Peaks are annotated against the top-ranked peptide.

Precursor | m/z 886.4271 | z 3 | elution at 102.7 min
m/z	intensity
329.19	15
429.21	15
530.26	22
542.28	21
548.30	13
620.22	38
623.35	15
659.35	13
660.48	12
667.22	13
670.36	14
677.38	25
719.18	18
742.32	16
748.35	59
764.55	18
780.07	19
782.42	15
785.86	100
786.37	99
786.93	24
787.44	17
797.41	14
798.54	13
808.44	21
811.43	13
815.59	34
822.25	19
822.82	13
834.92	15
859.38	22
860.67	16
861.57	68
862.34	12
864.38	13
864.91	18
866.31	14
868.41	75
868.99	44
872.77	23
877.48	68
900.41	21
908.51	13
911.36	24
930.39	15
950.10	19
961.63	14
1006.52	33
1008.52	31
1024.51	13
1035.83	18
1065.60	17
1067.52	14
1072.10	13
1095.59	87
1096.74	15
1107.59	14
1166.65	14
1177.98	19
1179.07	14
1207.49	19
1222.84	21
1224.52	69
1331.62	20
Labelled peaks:
y5 623.35
y15^2 780.07
y16^2 +A 815.59
y17^2 +V 864.91
y18^2 +A 900.41
y19^2 +V 950.10
y21^2 +DE 1072.10
y22^2 +A 1107.59
y24^2 +DD 1222.84
b4 329.19
b23^2 1067.52
y8-H2O 864.38
b10-H2O 911.36
b17-H2O^2 782.42
Peptide: AAADDADEVAVAQAVLAGHSGDVYSVR
Confidence: 90%
Formula: C112H177N33O42
Cleavages seen: 11 of 26
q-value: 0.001
Protein's organism: Prymnesium parvum
Residues the ladder does not order: D7-E8, Q13-D22, Y24-R27

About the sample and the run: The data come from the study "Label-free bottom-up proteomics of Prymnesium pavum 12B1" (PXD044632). Material from Prymnesium parvum was analysed. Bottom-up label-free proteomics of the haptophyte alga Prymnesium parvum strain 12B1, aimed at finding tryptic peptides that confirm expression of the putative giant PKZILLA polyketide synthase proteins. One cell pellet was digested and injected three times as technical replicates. Sample details: strain: 12B1; material: lyophilized cell pellet; extract: tryptic peptides (urea/SDS lysate). Enzymatic digestion was performed using trypsin. The spectra come from Orbitrap Fusion, and fragmentation was by CID. Expect fragment mass errors of up to 0.5 m/z.